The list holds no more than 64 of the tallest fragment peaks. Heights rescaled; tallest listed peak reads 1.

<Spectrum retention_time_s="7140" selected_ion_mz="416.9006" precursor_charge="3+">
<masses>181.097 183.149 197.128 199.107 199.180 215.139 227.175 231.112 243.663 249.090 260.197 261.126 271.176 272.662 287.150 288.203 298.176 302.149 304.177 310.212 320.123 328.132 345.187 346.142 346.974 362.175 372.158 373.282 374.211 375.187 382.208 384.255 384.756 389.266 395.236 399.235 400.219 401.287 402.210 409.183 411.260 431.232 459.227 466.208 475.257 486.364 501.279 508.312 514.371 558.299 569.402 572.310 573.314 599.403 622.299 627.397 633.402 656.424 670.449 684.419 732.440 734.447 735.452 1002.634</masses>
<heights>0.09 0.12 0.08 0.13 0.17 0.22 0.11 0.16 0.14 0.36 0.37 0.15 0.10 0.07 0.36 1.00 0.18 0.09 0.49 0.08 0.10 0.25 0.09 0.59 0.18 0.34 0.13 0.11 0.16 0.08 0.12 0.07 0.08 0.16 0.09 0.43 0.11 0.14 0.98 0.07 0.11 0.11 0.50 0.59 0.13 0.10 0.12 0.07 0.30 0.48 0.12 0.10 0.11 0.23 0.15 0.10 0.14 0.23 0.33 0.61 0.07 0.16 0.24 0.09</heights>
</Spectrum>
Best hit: FRIPLGVGSM[Oxidation]R
ID confidence: near certain
Lower-ranked matches: none
PTMs: oxidation on M10
Elemental formula: C55H93N17O14S
Precursor error: -0.7 ppm
Explained intensity: 33%
Backbone bonds with an ion: 5 of 10
Source protein: Isopentenyl-diphosphate delta-isomerase (fni, Q8KFR5)
Position in protein: 93-103
Neutral mass: 1247.680 Da
Order not fixed by the main ion series: F1-R2, I3-L5, S9-R11
Peak annotations:
402.210	y4-CH4SO
684.419	b6
466.208	y4
304.177	b2
558.299	y6-CH4SO
287.150	b2-NH3
656.424	a6
599.403	a5
389.266	a3
622.299	y6
501.279	y5-CH4SO
627.397	b5
345.187	y3-CH4SO
409.183	y3

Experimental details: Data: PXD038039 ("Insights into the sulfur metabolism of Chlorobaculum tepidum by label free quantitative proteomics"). Organism(s): Chlorobaculum tepidum TLS. Conditions of this sample: material: whole cell lysate; time: 40 hours post incubation. Protein cleavage by trypsin. Fragmented using HCD.